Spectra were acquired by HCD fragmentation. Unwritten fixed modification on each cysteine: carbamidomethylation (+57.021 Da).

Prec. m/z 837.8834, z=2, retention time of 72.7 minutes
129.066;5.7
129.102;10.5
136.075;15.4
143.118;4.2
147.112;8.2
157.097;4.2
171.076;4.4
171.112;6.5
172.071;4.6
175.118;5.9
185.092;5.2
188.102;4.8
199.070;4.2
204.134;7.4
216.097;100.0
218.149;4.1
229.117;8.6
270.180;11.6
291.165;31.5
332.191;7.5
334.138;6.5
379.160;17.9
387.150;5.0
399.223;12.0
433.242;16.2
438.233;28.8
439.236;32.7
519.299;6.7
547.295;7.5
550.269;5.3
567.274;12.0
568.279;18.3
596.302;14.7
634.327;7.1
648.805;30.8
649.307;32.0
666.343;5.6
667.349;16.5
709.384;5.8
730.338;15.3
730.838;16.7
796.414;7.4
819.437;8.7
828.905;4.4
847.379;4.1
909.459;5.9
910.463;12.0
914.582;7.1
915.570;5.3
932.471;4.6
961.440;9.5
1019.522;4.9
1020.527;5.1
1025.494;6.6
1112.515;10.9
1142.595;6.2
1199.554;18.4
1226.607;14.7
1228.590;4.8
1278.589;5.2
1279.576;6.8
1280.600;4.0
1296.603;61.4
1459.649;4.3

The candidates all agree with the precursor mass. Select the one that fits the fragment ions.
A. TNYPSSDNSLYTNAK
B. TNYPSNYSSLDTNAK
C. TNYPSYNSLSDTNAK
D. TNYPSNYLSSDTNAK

A, i.e. TNYPSSDNSLYTNAK.

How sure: 0.99
Fragment ions:
| m/z | ion |
|---|---|
| 129.102 | y1-H2O |
| 136.075 | imm. Y |
| 147.112 | y1 |
| 157.097 | internal-PS-CO |
| 185.092 | internal-PS |
| 188.102 | a2 |
| 199.070 | b2-NH3 |
| 216.097 | b2 |
| 218.149 | y2 |
| 332.191 | y3 |
| 379.160 | b3 |
| 387.150 | internal-PSSD |
| 433.242 | y4 |
| 596.302 | y5 |
| 648.805 | y12++ |
| 649.307 | y12++ isotope |
| 709.384 | y6 |
| 730.338 | y13++ |
| 730.838 | y13++ isotope |
| 796.414 | y7 |
| 910.463 | y8 |
| 1025.494 | y9 |
| 1112.515 | y10 |
| 1199.554 | y11 |
| 1278.589 | y12-H2O |
| 1279.576 | y12-NH3 |
| 1296.603 | y12 |
| 1459.649 | y13 |